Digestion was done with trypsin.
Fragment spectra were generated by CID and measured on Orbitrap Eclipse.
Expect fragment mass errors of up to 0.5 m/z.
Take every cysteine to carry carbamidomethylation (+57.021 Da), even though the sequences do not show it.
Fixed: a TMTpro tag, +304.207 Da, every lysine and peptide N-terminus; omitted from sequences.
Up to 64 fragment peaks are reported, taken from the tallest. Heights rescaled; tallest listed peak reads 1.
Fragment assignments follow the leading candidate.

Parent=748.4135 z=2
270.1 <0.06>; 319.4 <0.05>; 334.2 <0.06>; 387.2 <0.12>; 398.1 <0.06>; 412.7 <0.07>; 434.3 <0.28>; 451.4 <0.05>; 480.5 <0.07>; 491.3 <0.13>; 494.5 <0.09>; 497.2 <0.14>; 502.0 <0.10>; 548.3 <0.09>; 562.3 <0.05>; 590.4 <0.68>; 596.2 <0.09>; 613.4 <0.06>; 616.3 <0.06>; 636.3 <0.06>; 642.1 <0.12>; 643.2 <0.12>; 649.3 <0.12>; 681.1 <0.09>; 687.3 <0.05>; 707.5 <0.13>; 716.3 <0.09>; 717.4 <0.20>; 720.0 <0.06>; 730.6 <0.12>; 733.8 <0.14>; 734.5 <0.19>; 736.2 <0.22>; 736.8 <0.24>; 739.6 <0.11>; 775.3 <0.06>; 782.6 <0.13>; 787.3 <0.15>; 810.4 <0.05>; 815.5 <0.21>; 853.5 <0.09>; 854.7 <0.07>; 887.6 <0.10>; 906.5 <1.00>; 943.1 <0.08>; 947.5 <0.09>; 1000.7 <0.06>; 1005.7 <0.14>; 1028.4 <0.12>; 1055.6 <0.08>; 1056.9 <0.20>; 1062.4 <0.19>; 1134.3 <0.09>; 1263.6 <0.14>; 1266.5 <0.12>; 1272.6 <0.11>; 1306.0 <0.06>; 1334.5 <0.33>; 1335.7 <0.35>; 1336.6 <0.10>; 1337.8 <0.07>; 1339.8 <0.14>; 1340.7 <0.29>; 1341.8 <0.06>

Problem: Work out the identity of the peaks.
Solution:
497.2: y5
906.5: y9
1005.7: y10 +V
434.3: b1 +E
491.3: b2 +G
590.4: b3 +V
687.3: b4 +P
815.5: b5 +Q
562.3: a3
739.6: precursor-H2O 2+

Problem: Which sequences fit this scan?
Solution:
  EGVPQPSGPPAR [near certain]

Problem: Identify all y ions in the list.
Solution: y5, y9 and y10.

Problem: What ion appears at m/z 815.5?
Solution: m/z 815.5 represents b5, namely the first 5 residues (EGVPQ), charge 1+.

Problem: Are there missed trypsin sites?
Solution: There are none.

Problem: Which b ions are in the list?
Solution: b1, b2, b3, b4 and b5.